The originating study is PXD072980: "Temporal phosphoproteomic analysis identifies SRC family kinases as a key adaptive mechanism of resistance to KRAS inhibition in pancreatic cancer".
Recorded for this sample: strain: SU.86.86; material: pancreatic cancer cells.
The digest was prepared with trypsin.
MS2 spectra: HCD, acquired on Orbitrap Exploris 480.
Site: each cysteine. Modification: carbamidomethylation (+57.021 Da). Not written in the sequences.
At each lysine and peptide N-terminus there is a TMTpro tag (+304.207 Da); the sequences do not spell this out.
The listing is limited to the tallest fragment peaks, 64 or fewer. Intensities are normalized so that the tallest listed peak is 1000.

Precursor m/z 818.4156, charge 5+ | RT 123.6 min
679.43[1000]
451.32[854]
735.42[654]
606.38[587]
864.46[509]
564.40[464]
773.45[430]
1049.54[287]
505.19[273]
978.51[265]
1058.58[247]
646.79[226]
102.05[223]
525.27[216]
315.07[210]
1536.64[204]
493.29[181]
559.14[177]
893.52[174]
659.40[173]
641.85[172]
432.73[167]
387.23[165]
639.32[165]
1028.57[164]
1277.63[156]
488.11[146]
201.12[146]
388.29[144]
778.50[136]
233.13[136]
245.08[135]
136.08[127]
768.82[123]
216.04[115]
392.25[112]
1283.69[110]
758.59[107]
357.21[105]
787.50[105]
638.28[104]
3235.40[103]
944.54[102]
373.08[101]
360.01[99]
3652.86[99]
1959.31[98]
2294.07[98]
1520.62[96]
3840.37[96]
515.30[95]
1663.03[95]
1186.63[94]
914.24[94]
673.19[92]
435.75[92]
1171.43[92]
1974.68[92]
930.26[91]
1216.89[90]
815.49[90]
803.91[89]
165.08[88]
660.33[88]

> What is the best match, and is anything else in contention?
STLEENAY[+79.9663]EDIVGDLPKENPYEDVDLK
Estimated confidence: almost certain, 99%

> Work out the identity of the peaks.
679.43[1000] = y3
451.32[854] = y1
735.42[654] = b4
606.38[587] = b3
864.46[509] = b5
564.40[464] = y2
773.45[430] = internal-PKEN
1049.54[287] = b7
505.19[273] = internal-PYED
978.51[265] = b6
1058.58[247] = none
646.79[226] = none
102.05[223] = imm(E)
525.27[216] = none
315.07[210] = internal-AY[+79.9663]
1536.64[204] = b10
493.29[181] = b2
559.14[177] = internal-AY[+79.9663]ED
893.52[174] = y5
659.40[173] = internal-PKE
641.85[172] = y8^2
432.73[167] = none
387.23[165] = none
639.32[165] = none
1028.57[164] = none
1277.63[156] = none
488.11[146] = internal-Y[+79.9663]ED
201.12[146] = none
388.29[144] = none
778.50[136] = y4
233.13[136] = none
245.08[135] = internal-ED
136.08[127] = imm(Y)
768.82[123] = none
216.04[115] = imm(Y(ph))
392.25[112] = b1
1283.69[110] = none
758.59[107] = none
357.21[105] = none
787.50[105] = none
638.28[104] = none
3235.40[103] = none
944.54[102] = none
373.08[101] = internal-Y[+79.9663]E
360.01[99] = none
3652.86[99] = none
1959.31[98] = none
2294.07[98] = none
1520.62[96] = none
3840.37[96] = none
515.30[95] = none
1663.03[95] = none
1186.63[94] = none
914.24[94] = none
673.19[92] = none
435.75[92] = none
1171.43[92] = none
1974.68[92] = none
930.26[91] = none
1216.89[90] = none
815.49[90] = none
803.91[89] = none
165.08[88] = none
660.33[88] = none

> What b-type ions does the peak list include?
b1, b2, b3, b4, b5, b6, b7 and b10.

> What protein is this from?
DENN domain-containing protein 2B (DENND2B, P78524), residues 481 to 507.

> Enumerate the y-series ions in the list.
y1, y2, y3, y4, y5 and y8.

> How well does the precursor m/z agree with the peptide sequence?
The calculated m/z is 818.4150, so the error is +0.8 ppm.